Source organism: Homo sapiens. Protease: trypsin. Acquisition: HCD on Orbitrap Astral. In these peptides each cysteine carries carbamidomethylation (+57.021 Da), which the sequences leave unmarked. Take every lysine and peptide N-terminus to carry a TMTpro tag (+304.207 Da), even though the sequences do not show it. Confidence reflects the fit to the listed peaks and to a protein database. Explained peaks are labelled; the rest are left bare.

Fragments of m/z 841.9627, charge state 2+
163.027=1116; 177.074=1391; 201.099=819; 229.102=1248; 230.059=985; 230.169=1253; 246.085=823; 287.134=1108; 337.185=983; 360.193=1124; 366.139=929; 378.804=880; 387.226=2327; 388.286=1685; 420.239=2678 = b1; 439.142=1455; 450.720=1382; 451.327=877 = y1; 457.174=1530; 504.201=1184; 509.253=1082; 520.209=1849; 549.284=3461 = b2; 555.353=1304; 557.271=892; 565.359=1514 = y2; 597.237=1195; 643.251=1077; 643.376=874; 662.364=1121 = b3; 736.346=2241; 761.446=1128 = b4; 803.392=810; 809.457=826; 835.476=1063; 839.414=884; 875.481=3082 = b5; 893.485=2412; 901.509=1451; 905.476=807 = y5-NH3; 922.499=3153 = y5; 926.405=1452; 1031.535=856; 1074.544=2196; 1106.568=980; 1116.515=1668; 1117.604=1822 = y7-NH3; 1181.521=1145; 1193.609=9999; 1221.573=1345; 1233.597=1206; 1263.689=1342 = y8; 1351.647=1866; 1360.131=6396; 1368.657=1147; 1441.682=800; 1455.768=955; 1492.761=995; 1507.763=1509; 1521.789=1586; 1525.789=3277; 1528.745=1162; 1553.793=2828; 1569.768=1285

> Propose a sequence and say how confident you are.
DEIVNNENK
Probability correct: 99%

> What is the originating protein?
Protein disulfide-isomerase A3 (PDIA3, P30101), residues 387 to 395.

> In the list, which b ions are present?
b1, b2, b3, b4 and b5.

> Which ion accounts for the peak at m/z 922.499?
You are looking at y5 at m/z 922.499, which corresponds to the last 5 residues (NNENK), charge 1+.

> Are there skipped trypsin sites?
None.